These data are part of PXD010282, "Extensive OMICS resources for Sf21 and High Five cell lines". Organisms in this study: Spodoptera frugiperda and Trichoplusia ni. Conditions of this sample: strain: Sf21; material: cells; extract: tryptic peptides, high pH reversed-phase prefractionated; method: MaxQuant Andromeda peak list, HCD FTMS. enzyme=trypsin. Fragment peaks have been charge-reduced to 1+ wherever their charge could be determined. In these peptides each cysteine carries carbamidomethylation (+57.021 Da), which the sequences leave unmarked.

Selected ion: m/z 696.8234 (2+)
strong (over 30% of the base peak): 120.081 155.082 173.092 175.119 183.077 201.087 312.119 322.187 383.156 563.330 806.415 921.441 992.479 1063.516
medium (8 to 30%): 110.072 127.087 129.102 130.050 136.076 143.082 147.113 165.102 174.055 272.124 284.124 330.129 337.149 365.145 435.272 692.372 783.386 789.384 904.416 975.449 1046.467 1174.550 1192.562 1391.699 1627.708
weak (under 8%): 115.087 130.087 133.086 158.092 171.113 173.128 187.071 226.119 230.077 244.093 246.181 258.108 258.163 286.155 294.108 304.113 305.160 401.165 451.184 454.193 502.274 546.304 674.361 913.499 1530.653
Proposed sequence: EAEAADNEQLFR (confidence 0.99)
Mods: none; Mass error: +0.4 ppm; Share of listed intensity explained: 77%; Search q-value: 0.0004; Precursor neutral mass: 1391.632 Da; Order not shown by the fragments: E1-A2
Marked peaks:
175.12  y1
322.19  y2
435.27  y3
563.33  y4
692.37  y5
806.42  y6
921.44  y7
992.48  y8
1063.52  y9
1192.56  y10
201.09  b2
330.13  b3
401.17  b4
158.09  y1-NH3
305.16  y2-NH3
546.30  y4-NH3
674.36  y5-H2O
789.38  y6-NH3
904.42  y7-NH3
975.45  y8-NH3
1174.55  y10-H2O
183.08  b2-H2O
312.12  b3-H2O
383.16  b4-H2O
454.19  b5-H2O
173.09  a2
115.09  internal AA-CO
143.08  internal AA
187.07  internal AD
230.08  internal DN
244.09  internal NE
258.11  internal EQ
272.12  internal AEA
120.08  imm. F